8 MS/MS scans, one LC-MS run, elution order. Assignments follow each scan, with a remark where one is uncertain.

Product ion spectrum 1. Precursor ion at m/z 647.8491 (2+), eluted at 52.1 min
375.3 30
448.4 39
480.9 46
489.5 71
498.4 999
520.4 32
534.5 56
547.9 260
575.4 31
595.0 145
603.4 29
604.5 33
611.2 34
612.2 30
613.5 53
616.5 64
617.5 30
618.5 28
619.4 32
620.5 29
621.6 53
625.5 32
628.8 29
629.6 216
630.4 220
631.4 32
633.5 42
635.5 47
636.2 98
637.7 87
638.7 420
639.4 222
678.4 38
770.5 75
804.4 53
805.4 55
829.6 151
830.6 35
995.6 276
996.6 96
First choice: SIVPQGGSH[+57.0215]SLR [low]
Peak labels: 375.3 = y3; 498.4 = y9 2+; 547.9 = y10 2+; 604.5 = y11 2+; 638.7 = precursor-H2O 2+; 770.5 = y7; 995.6 = y9; 996.6 = y9 iso1

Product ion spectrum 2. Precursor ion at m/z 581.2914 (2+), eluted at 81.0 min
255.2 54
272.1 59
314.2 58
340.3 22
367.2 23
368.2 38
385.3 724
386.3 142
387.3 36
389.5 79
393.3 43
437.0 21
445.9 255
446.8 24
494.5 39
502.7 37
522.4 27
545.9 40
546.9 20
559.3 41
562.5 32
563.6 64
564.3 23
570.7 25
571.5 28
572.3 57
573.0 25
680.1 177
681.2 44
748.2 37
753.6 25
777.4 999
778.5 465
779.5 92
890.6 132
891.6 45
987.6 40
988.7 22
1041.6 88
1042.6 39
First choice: C[+71.0371]PLPGTEAFR [high]
Peak labels: 255.2 = b2-NH3; 272.1 = b2; 367.2 = b3-H2O; 368.2 = b3-NH3; 385.3 = b3; 386.3 = b3 iso1; 389.5 = y7 2+; 393.3 = y3; 445.9 = y8 2+; 522.4 = y4; 777.4 = y7; 778.5 = y7 iso1; 890.6 = y8; 891.6 = y8 iso1

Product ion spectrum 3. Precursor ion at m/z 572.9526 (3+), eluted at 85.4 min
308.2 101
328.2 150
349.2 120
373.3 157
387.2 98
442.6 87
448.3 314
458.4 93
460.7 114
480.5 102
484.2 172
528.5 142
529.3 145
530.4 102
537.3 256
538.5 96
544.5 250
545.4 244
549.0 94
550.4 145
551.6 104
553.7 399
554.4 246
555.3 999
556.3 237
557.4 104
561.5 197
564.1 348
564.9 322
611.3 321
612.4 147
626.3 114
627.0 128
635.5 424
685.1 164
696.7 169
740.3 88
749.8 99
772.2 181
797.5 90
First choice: LHLVSPADSGEYVC[+71.0371]R [high]
Peak labels: 349.2 = y2; 448.3 = y3; 480.5 = b10-H2O 2+; 550.4 = b5; 553.7 = b11 2+; 611.3 = y4; 612.4 = y4 iso1; 635.5 = b12 2+; 685.1 = b13 2+; 740.3 = y5; 772.2 = b14 2+; 797.5 = y6

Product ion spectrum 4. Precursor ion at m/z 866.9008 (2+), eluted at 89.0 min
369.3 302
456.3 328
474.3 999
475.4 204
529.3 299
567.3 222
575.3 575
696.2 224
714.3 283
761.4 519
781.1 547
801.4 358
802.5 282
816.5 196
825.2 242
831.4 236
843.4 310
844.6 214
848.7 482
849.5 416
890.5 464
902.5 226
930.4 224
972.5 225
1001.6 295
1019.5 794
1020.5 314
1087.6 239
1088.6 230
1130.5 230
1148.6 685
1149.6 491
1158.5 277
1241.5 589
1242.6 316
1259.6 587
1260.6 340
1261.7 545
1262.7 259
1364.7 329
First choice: [+27.9949]-KGEELEEEWTPTEK [moderate]; or K[+27.9949]GEELEEEWTPTEK [very low]
The site of the modification is ambiguous.
Peak labels for the leading candidate: 474.3 = y4; 475.4 = y4 iso1; 567.3 = b5-H2O; 575.3 = y5; 696.2 = b6-H2O or y11 2+; 714.3 = b6; 761.4 = y6; 843.4 = b7; 844.6 = b7 iso1; 890.5 = y7; 972.5 = b8; 1001.6 = y8-H2O; 1019.5 = y8; 1020.5 = y8 iso1; 1130.5 = y9-H2O or a9; 1148.6 = y9; 1149.6 = y9 iso1; 1158.5 = b9; 1241.5 = b10-H2O; 1242.6 = b10-H2O iso1; 1259.6 = b10; 1260.6 = b10 iso1; 1261.7 = y10; 1262.7 = y10 iso1

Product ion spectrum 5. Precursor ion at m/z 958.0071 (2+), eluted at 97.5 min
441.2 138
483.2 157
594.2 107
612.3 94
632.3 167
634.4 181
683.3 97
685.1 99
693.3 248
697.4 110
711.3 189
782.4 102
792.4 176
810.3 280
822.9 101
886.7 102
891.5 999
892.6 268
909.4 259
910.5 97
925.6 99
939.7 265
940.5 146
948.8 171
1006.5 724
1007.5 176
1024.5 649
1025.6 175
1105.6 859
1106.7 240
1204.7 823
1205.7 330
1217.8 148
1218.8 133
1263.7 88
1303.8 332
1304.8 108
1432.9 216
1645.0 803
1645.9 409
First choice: [+27.9949]-GGKPDEVVVDGTVSSTVLK [high]
Peak labels: 483.2 = b5; 594.2 = b6-H2O; 612.3 = b6; 634.4 = y6; 683.3 = a7; 685.1 = b14 2+; 693.3 = b7-H2O; 711.3 = b7; 782.4 = a8; 792.4 = b8-H2O; 810.3 = b8; 822.9 = y16 2+; 891.5 = y9; 892.6 = y9 iso1; 909.4 = b9; 910.5 = b9 iso1; 948.8 = precursor-H2O 2+; 1006.5 = y10; 1007.5 = y10 iso1; 1024.5 = b10; 1025.6 = b10 iso1; 1105.6 = y11; 1106.7 = y11 iso1; 1204.7 = y12; 1205.7 = y12 iso1; 1263.7 = b13-H2O; 1303.8 = y13; 1304.8 = y13 iso1; 1432.9 = y14; 1645.0 = y16; 1645.9 = y16 iso1

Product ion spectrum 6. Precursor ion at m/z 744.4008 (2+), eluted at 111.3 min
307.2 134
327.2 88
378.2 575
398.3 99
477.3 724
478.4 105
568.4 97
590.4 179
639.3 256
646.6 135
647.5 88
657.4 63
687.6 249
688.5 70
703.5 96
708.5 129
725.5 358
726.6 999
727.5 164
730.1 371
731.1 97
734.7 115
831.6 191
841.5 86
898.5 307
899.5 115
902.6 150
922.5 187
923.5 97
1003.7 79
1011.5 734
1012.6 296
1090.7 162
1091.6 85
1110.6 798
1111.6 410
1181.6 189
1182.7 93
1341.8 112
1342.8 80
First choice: [+27.9949]-QVAASTAQLLVAC[+57.0215]K [high]
Peak labels: 307.2 = y2; 327.2 = b3; 378.2 = y3; 398.3 = b4; 477.3 = y4; 478.4 = y4 iso1; 568.4 = b6-H2O; 590.4 = y5; 639.3 = b7-H2O; 657.4 = b7; 703.5 = y6; 831.6 = y7; 898.5 = b9; 899.5 = b9 iso1; 902.6 = y8; 1003.7 = y9; 1011.5 = b10; 1012.6 = b10 iso1; 1090.7 = y10; 1091.6 = y10 iso1; 1110.6 = b11; 1111.6 = b11 iso1; 1181.6 = b12; 1182.7 = b12 iso1; 1341.8 = b13; 1342.8 = b13 iso1

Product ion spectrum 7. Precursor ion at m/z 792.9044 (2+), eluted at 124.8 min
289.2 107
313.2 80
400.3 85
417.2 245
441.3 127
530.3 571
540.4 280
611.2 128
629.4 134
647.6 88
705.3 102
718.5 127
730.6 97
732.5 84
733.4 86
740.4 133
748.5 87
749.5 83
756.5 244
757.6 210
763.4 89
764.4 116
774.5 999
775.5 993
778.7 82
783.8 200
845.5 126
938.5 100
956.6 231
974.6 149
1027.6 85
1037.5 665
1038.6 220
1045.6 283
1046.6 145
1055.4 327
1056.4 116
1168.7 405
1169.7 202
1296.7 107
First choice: [+27.9949]-NVAQVAEDTVLQNR [high]
Peak labels: 289.2 = y2; 313.2 = b3; 400.3 = y3-NH3; 417.2 = y3; 441.3 = b4; 530.3 = y4; 540.4 = b5; 611.2 = b6; 629.4 = y5; 730.6 = y6; 740.4 = b7; 783.8 = precursor-H2O 2+; 845.5 = y7; 938.5 = b9-H2O; 956.6 = b9 or y8-H2O; 974.6 = y8; 1027.6 = y9-H2O or a10; 1037.5 = b10-H2O; 1038.6 = b10-H2O iso1; 1045.6 = y9; 1046.6 = y9 iso1; 1055.4 = b10; 1056.4 = b10 iso1; 1168.7 = b11; 1169.7 = b11 iso1; 1296.7 = b12

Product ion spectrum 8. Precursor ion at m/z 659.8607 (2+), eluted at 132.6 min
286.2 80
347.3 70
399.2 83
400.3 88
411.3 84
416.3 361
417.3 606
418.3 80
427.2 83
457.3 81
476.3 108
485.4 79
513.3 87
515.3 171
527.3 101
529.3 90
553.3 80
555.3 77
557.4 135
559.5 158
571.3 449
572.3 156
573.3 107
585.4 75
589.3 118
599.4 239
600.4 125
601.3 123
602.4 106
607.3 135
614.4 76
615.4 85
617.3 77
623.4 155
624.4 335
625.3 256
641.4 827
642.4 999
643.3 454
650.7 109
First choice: SLE[+57.0215]TEILESLK [very low]; or SLETE[+57.0215]ILESLK [very low]
The site of the modification is ambiguous.
Peak labels for the leading candidate: 286.2 = y5-H2O 2+; 347.3 = y3; 416.3 = y7 2+; 476.3 = y4; 589.3 = y5; 599.4 = b5-H2O; 600.4 = b5-H2O iso1; 617.3 = b5; 650.7 = precursor-H2O 2+

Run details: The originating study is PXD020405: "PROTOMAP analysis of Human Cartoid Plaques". Material from Homo sapiens was analysed. The study compares the proteome of ruptured (ulcerated) regions of human carotid atherosclerotic plaques with stable plaque tissue from the same specimens, using the PROTOMAP approach. Recorded for this sample: material: carotid atherosclerotic plaque tissue; clinical group: carotid atherosclerosis; method: SDS-PAGE in-gel tryptic digest, label-free LC-MS/MS; fraction: gel band 1. Proteins were proteolysed with trypsin. Fragmentation used: CID. Low-resolution MS/MS; allow 0.5 m/z on fragment masses.